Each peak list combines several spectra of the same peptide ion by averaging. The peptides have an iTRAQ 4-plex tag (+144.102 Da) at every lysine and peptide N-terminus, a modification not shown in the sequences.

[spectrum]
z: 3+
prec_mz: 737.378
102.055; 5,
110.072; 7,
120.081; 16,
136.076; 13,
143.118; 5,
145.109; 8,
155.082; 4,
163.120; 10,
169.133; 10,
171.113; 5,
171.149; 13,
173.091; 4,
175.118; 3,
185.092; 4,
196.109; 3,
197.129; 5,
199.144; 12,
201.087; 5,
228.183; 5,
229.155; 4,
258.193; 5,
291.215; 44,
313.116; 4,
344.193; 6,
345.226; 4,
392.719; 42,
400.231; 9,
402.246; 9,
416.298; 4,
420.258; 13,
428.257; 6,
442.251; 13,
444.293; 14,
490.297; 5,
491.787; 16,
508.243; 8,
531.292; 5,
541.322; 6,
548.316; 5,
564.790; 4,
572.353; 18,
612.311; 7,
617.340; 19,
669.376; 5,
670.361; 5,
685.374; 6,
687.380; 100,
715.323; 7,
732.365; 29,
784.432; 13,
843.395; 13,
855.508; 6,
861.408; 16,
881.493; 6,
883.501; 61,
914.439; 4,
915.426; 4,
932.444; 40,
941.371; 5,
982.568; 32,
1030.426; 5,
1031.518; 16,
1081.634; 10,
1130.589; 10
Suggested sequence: LSVQDPVVVVAEDS(+79.97)QEK
Estimated confidence: 99%
Monoisotopic mass: 2209.1123 Da
Explained intensity: 70%
Protein match: Solute carrier family 38 member 10 (Slc38a10, Q5I012)
Residues: 428-444
Taxon: Mus musculus
Ion assignments: 291.215 -> y1, 420.258 -> y2, 548.316 -> y3, 1030.426 -> y7, 258.193 -> b1, 345.226 -> b2, 444.293 -> b3, 572.353 -> b4, 687.380 -> b5, 784.432 -> b6, 883.501 -> b7, 982.568 -> b8, 1081.634 -> b9, 402.246 -> y2-H2O, 531.292 -> y3-NH3, 617.340 -> y4-H3PO4, 732.365 -> y5-H3PO4, 861.408 -> y6-H3PO4, 941.371 -> y6-H2O, 932.444 -> y7-H3PO4, 1031.518 -> y8-H3PO4, 1130.589 -> y9-H3PO4, 416.298 -> a3, 855.508 -> a7, 143.118 -> internal-VA-CO, 169.133 -> internal-PV-CO, 171.113 -> internal-VA, 171.149 -> internal-VV-CO, 173.091 -> internal-AE-CO, 197.129 -> internal-PV, 199.144 -> internal-VV, 201.087 -> internal-AE, 102.055 -> Imm-E, 145.109 -> tag ion

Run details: The material is from Mus musculus. Fragmentation method: HCD.